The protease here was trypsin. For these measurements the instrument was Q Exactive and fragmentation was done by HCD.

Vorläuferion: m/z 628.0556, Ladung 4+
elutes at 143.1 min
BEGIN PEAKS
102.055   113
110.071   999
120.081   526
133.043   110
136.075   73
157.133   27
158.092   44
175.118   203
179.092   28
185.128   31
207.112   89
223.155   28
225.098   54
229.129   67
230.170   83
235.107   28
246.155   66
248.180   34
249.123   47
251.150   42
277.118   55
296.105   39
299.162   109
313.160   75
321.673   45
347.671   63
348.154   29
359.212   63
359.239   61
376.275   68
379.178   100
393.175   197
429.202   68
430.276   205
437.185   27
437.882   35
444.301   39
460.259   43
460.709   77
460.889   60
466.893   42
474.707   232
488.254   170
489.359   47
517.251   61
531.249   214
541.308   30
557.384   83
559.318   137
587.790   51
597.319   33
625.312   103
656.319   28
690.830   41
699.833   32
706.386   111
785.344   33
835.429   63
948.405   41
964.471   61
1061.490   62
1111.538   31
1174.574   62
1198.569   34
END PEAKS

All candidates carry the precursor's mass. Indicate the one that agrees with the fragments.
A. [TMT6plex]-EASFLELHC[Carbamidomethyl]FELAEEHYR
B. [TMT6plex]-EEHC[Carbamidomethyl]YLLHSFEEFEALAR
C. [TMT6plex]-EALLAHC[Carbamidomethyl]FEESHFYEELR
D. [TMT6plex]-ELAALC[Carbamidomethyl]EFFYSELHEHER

(B)
b and y ions with a match: 2 for A, 26 for B, 2 for C and 3 for D.

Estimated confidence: near certain
Explained peaks: Imm-E at 102.055, Imm-H at 110.071, Imm-F at 120.081, Imm-C(cam) at 133.043, Imm-Y at 136.075, int(AL-28) at 157.133, y1-17 at 158.092, y1 at 175.118, int(AL) at 185.128, int(SF-28) at 207.112, int(LH-28) at 223.155, int(HS) at 225.098, y2-17 at 229.129, tag ion at 230.170, int(SF) at 235.107, y2 at 246.155, int(FE-28) at 249.123, int(LH) at 251.150, int(FE) at 277.118, b3^2+ at 313.160, int(FEA) at 348.154, b1 at 359.212, y3 at 359.239, b4^2+ at 393.175, y4 at 430.276, int(C[Carbamidomethyl]YL) at 437.185, b8^3+ at 437.882, a2 at 460.259, b9^3+ at 466.893, b5^2+ at 474.707, b2 at 488.254, b6^2+ at 531.249, y5-18 at 541.308, y5 at 559.318, b7^2+ at 587.790, a3 at 597.319, b3 at 625.312, b8^2+ at 656.319, b9-18^2+ at 690.830, b9^2+ at 699.833, y6 at 706.386, b4 at 785.344, y7 at 835.429, b5 at 948.405, y8 at 964.471, b6 at 1061.490, y9 at 1111.538, b7 at 1174.574, y10 at 1198.569